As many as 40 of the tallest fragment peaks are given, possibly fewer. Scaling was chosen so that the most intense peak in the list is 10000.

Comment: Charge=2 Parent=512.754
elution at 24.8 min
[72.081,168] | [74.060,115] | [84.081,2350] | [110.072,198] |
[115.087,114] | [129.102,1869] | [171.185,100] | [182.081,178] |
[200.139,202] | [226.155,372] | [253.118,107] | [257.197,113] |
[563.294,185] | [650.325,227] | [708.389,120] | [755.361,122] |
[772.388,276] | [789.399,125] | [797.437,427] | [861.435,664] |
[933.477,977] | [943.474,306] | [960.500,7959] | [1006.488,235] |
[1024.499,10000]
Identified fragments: y1 182.08; y2 253.12; y5 563.29; y6 650.33; b7 772.39; y7-17 789.40; b7-64 708.39; b7-17 755.36; precursor 1024.50
Best hit: M(+15.99)ARSPGRAY
ID confidence: 90%
Formula: C42H69N15O13S
Monoisotopic mass: 1023.4920 Da
Explained intensity: 41%
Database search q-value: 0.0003
Taxon: Homo sapiens
Precursor neutral mass: 1023.493 Da
Stretches of unproven order: M1-R3, P5-R7

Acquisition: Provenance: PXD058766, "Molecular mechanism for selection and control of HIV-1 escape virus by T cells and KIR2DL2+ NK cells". Species in the dataset: Homo sapiens and Human immunodeficiency virus 1. Experimental condition: strain: CD4.221-C*12:02; material: B lymphoblastoid cells; treatment: HIV-1 NL4-3 PolV472A infection; genotype: virus Pol V472A mutant; time: 3 days post infection; extract: HLA class I peptides (W6/32 immunoprecipitation); fraction: even fraction pool. The peptides were not produced by a protease digestion step. For these measurements the instrument was Q Exactive HF.